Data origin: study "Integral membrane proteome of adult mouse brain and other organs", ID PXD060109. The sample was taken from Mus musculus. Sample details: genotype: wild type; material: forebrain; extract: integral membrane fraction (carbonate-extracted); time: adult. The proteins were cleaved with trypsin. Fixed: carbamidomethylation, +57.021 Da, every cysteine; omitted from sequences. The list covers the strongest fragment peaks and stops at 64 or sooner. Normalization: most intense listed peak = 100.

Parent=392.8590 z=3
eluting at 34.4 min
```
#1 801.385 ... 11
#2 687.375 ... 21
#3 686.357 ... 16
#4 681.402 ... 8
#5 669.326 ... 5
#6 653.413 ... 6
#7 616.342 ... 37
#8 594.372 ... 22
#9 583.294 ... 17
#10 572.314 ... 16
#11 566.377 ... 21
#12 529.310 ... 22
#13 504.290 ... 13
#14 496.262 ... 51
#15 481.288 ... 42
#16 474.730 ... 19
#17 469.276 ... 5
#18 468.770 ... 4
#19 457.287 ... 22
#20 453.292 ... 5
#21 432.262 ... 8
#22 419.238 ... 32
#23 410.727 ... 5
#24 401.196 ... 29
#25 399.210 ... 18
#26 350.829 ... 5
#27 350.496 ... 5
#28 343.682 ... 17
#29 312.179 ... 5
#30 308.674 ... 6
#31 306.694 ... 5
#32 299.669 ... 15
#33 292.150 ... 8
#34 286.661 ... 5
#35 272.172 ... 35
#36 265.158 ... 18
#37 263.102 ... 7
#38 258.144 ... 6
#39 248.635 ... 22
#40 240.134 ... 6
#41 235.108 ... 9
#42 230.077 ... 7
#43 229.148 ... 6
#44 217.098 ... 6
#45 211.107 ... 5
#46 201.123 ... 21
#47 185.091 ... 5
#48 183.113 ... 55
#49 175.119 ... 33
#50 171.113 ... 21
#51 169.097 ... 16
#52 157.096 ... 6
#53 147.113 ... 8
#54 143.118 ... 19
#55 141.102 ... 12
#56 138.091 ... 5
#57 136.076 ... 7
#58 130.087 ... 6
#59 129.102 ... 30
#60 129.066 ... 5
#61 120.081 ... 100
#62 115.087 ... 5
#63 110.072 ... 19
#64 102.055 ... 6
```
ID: EVFDNDGKPR, probability 0.99
Modified residues: none
Elemental formula: C50H77N15O18
Intensity explained: 34%
Bond coverage: 7 of 9
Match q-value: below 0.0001
Protein: Protein phosphatase 3 catalytic subunit alpha (Ppp3ca, P63328)
Location: 33-42
Organism: Mus musculus
Neutral mass: 1175.555 Da
Marked peaks:
120.08	imm. F
272.17	y2
175.12	y1
401.20	y7 2+
457.29	y4
201.12	a2
474.73	y8 2+
343.68	y6 2+
572.31	y5
686.36	y6
801.39	y7
229.15	y4 2+
102.06	a1
286.66	y5 2+
669.33	y6-NH3
211.11	b2-H2O
Likely also present: RPGIGLSPSHR, 3+, precursor 392.89. Ions: y2 312.18, y3 399.21, b5 481.29, y4 496.26, y5 583.29, b6 594.37, b7 681.40